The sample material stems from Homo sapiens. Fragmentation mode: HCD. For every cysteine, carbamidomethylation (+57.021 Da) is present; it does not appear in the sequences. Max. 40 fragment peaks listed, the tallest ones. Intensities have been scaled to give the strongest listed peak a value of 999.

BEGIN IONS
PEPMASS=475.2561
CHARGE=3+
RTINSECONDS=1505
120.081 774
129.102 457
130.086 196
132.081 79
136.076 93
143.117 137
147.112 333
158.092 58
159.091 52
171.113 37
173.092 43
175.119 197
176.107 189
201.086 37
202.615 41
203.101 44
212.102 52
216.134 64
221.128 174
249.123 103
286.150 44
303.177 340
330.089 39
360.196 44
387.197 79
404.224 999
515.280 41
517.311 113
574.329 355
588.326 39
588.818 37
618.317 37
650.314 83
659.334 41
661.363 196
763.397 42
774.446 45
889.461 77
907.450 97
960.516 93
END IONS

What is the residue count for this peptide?
It contains 14 residues.

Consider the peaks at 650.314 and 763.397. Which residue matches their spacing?
Subtraction gives 113.083, which matches the residue mass of leucine or isoleucine (L/I) (113.084).

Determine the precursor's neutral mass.
Take the m/z, subtract 1.00728, multiply what remains by 3, and you get 1422.746 Da.

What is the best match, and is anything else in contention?
FTSKADLSGITGAR
Match probability: 99%
Other possibilities: none found

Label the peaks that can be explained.
Imm-F 120.08, int. GI-CO 143.12, y1-NH3 158.09, int. GI 171.11, y1 175.12, y4^2 202.62, int. SK 216.13, a2 221.13, b2 249.12, y3-NH3 286.15, y3 303.18, y4-NH3 387.20, y4 404.22, y5 517.31, y6 574.33, y12^2 588.33, b6 650.31, y7 661.36, b7 763.40, y8 774.45, b9 907.45, y10 960.52

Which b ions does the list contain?
b2, b6, b7 and b9.